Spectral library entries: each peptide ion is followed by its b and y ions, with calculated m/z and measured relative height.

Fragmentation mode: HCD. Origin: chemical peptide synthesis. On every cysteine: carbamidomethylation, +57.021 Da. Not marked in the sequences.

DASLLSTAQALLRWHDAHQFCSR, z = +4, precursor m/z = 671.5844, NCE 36
(175.119;54.5) <y1>;
(187.071;84.4) <b2>;
(274.103;98.7) <b3>;
(387.187;23.4) <b4>;
(417.687;36.4) <y6 2+>;
(422.182;15.6) <y3>;
(453.206;33.8) <y7 2+>;
(510.719;13.0) <y8 2+>;
(569.250;37.7) <y4>;
(575.951;20.8) <y13 3+>;
(587.304;71.4) <b6>;
(665.995;20.8) <y16 3+>;
(688.351;31.2) <b7>;
(697.309;71.4) <y5>;
(699.678;45.5) <y17 3+>;
(728.689;74.0) <y18 3+>;
(766.383;39.0) <y19 3+>;
(806.881;46.8) <y12 2+>;
(834.368;31.2) <y6>;
(863.423;58.4) <y13 2+>;
(887.447;31.2) <b9>;
(898.942;100.0) <y14 2+>;
(905.405;71.4) <y7>;
(925.481;28.6) <b17 2+>;
(958.484;20.8) <b10>;
(962.971;63.6) <y15 2+>;
(998.490;80.5) <y16 2+>;
(1049.013;32.5) <y17 2+>;
(1092.529;68.8) <y18 2+>;
(1149.071;20.8) <y19 2+>

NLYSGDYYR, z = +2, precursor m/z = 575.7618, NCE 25
(175.119;2.0) <y1>;
(228.134;35.0) <b2>;
(338.182;1.0) <y2>;
(391.198;19.0) <b3>;
(462.198;4.0) <y7 2+>;
(478.230;2.0) <b4>;
(501.246;6.0) <y3>;
(518.740;1.0) <y8 2+>;
(616.273;2.0) <y4>;
(673.294;18.0) <y5>;
(760.326;59.0) <y6>;
(923.389;100.0) <y7>;
(1036.473;1.0) <y8>

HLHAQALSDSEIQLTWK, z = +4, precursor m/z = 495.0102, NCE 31
(147.113;45.0) <y1>;
(251.150;15.0) <b2>;
(294.156;23.0) <b5 2+>;
(329.675;68.0) <b6 2+>;
(333.192;44.0) <y2>;
(386.217;55.0) <b7 2+>;
(388.209;12.0) <b3>;
(429.733;30.0) <b8 2+>;
(434.240;60.0) <y3>;
(459.246;7.0) <b4>;
(487.246;100.0) <b9 2+>;
(530.762;67.0) <b10 2+>;
(547.324;71.0) <y4>;
(587.305;26.0) <b5>;
(595.283;69.0) <b11 2+>;
(658.342;95.0) <b6>;
(675.382;96.0) <y5>;
(771.426;42.0) <b7>;
(788.466;41.0) <y6>;
(973.485;17.0) <b9>;
(1060.517;9.0) <b10>;
(1189.560;5.0) <b11>

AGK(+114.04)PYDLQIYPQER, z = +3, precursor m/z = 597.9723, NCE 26
(129.066;2.0) <b2>;
(175.119;2.0) <y1>;
(265.140;18.0) <y4 2+>;
(346.672;16.0) <y5 2+>;
(371.204;30.0) <b3>;
(373.677;4.0) <b6 2+>;
(403.214;2.0) <y6 2+>;
(430.219;12.0) <b7 2+>;
(432.220;2.0) <y3>;
(467.243;4.0) <y7 2+>;
(468.257;1.0) <b4>;
(494.248;22.0) <b8 2+>;
(529.273;100.0) <y4>;
(550.790;8.0) <b9 2+>;
(631.320;5.0) <b5>;
(632.322;4.0) <b10 2+>;
(692.336;82.0) <y5>;
(711.357;10.0) <y11 2+>;
(746.347;23.0) <b6>;
(805.420;59.0) <y6>;
(832.426;2.0) <y12 2+>;
(859.431;23.0) <b7>;
(933.479;13.0) <y7>;
(987.489;39.0) <b8>;
(1046.563;1.0) <y8>;
(1100.573;19.0) <b9>;
(1263.637;2.0) <b10>

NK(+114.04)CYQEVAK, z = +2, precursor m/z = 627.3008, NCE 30
(147.113;27.0) <y1>;
(218.150;32.0) <y2>;
(317.218;11.0) <y3>;
(357.188;33.0) <b2>;
(446.261;10.0) <y4>;
(517.219;8.0) <b3>;
(570.279;58.0) <y8 2+>;
(574.320;14.0) <y5>;
(680.282;8.0) <b4>;
(737.383;23.0) <y6>;
(808.341;4.0) <b5>;
(897.413;100.0) <y7>;
(937.383;10.0) <b6>;
(1036.452;6.0) <b7>;
(1107.489;5.0) <b8>;
(1139.551;4.0) <y8>

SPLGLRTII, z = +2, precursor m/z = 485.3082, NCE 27
(132.102;11.0) <y1>;
(185.092;33.0) <b2>;
(245.186;2.0) <y2>;
(298.176;11.0) <b3>;
(355.198;5.0) <b4>;
(363.219;11.0) <b7 2+>;
(393.266;5.0) <y7 2+>;
(419.761;10.0) <b8 2+>;
(441.792;56.0) <y8 2+>;
(468.282;1.0) <b5>;
(502.335;8.0) <y4>;
(615.419;12.0) <y5>;
(624.383;3.0) <b6>;
(672.440;100.0) <y6>;
(725.430;11.0) <b7>;
(785.524;64.0) <y7>;
(838.515;12.0) <b8>;
(882.577;3.0) <y8>

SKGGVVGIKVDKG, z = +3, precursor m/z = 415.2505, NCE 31
(204.134;27.0) <y2>;
(216.134;27.0) <b2>;
(273.156;4.0) <b3>;
(273.666;13.0) <y5 2+>;
(319.161;28.0) <y3>;
(330.177;2.0) <b4>;
(330.208;4.0) <y6 2+>;
(358.719;16.0) <y7 2+>;
(408.253;55.0) <y8 2+>;
(418.230;38.0) <y4>;
(429.246;29.0) <b5>;
(457.787;7.0) <y9 2+>;
(486.298;16.0) <y10 2+>;
(514.809;82.0) <y11 2+>;
(520.809;3.0) <b11 2+>;
(528.314;9.0) <b6>;
(546.325;59.0) <y5>;
(578.856;4.0) <y12 2+>;
(585.336;20.0) <b7>;
(659.409;13.0) <y6>;
(698.420;8.0) <b8>;
(716.430;100.0) <y7>;
(815.499;40.0) <y8>

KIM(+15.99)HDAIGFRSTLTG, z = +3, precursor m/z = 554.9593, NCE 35
(177.087;100.0) <y2>;
(195.114;3.0) <b3 2+>;
(242.186;6.0) <b2>;
(263.644;6.0) <b4 2+>;
(321.157;76.0) <b5 2+>;
(356.676;47.0) <b6 2+>;
(389.222;8.0) <b3>;
(391.219;2.0) <y4>;
(413.218;4.0) <b7 2+>;
(441.729;3.0) <b8 2+>;
(526.281;11.0) <b4>;
(569.299;2.0) <y11 2+>;
(593.313;7.0) <b10 2+>;
(634.352;19.0) <y6>;
(636.830;6.0) <b11 2+>;
(637.828;6.0) <y12 2+>;
(641.308;13.0) <b5>;
(687.353;59.0) <b12 2+>;
(712.345;33.0) <b6>;
(743.895;39.0) <b13 2+>;
(781.420;11.0) <y7>;
(794.419;6.0) <b14 2+>;
(825.429;3.0) <b7>;
(838.442;70.0) <y8>;
(951.526;16.0) <y9>;
(1022.563;6.0) <y10>;
(1137.590;3.0) <y11>

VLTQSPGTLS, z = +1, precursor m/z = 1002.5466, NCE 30
(213.160;9.0) <b2>;
(314.207;4.0) <b3>;
(320.182;1.0) <y3>;
(442.266;3.0) <b4>;
(474.256;100.0) <y5>;
(529.298;12.0) <b5>;
(561.288;26.0) <y6>;
(626.351;2.0) <b6>;
(784.420;4.0) <b8>

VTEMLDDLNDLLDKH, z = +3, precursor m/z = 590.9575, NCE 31
(156.077;100.0) <y1>;
(201.123;94.0) <b2>;
(256.645;1.0) <y4 2+>;
(284.172;33.0) <y2>;
(313.187;3.0) <y5 2+>;
(330.166;17.0) <b3>;
(370.701;2.0) <y6 2+>;
(399.199;30.0) <y3>;
(427.722;8.0) <y7 2+>;
(461.206;6.0) <b4>;
(484.264;15.0) <y8 2+>;
(512.283;33.0) <y4>;
(541.777;26.0) <y9 2+>;
(574.291;2.0) <b5>;
(599.291;60.0) <y10 2+>;
(625.367;26.0) <y5>;
(655.833;83.0) <y11 2+>;
(689.317;2.0) <b6>;
(721.353;92.0) <y12 2+>;
(740.394;26.0) <y6>;
(785.875;71.0) <y13 2+>;
(804.344;5.0) <b7>;
(836.398;70.0) <y14 2+>;
(854.437;46.0) <y7>;
(967.521;20.0) <y8>;
(1082.548;23.0) <y9>;
(1197.575;43.0) <y10>;
(1310.659;19.0) <y11>;
(1441.699;6.0) <y12>

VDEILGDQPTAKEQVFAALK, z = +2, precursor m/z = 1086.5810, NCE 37
(147.113;16.0) <y1>;
(215.103;65.0) <b2>;
(260.197;13.0) <y2>;
(331.234;11.0) <y3>;
(344.145;100.0) <b3>;
(402.271;9.0) <y4>;
(457.229;24.0) <b4>;
(549.340;12.0) <y5>;
(570.313;3.0) <b5>;
(627.335;4.0) <b6>;
(648.408;5.0) <y6>;
(651.874;2.0) <y12 2+>;
(742.362;3.0) <b7>;
(776.466;5.0) <y7>;
(905.509;9.0) <y8>;
(1033.604;4.0) <y9>;
(1068.521;5.0) <b10>;
(1104.641;4.0) <y10>;
(1302.742;13.0) <y12>;
(1524.754;2.0) <b14>;
(1602.849;5.0) <y15>

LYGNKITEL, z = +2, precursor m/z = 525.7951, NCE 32
(132.102;39.0) <y1>;
(261.145;4.0) <y2>;
(277.155;29.0) <b2>;
(334.176;6.0) <b3>;
(362.192;6.0) <y3>;
(448.219;6.0) <b4>;
(460.248;2.0) <b8 2+>;
(475.276;3.0) <y4>;
(576.314;46.0) <b5>;
(603.371;14.0) <y5>;
(689.398;14.0) <b6>;
(717.414;8.0) <y6>;
(774.436;100.0) <y7>;
(790.446;11.0) <b7>;
(919.488;18.0) <b8>;
(937.499;42.0) <y8>

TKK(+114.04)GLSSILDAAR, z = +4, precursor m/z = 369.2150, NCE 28
(159.100;2.0) <y3 2+>;
(175.119;15.0) <y1>;
(216.614;1.0) <y4 2+>;
(230.150;3.0) <b2>;
(246.156;17.0) <y2>;
(273.156;3.0) <y5 2+>;
(317.193;43.0) <y3>;
(321.700;1.0) <b5 2+>;
(365.216;1.0) <b6 2+>;
(408.732;7.0) <b7 2+>;
(432.220;100.0) <y4>;
(465.274;6.0) <b8 2+>;
(472.288;1.0) <b3>;
(529.309;1.0) <b4>;
(545.304;17.0) <y5>;
(642.393;7.0) <b5>;
(729.425;4.0) <b6>;
(816.457;20.0) <b7>;
(929.541;3.0) <b8>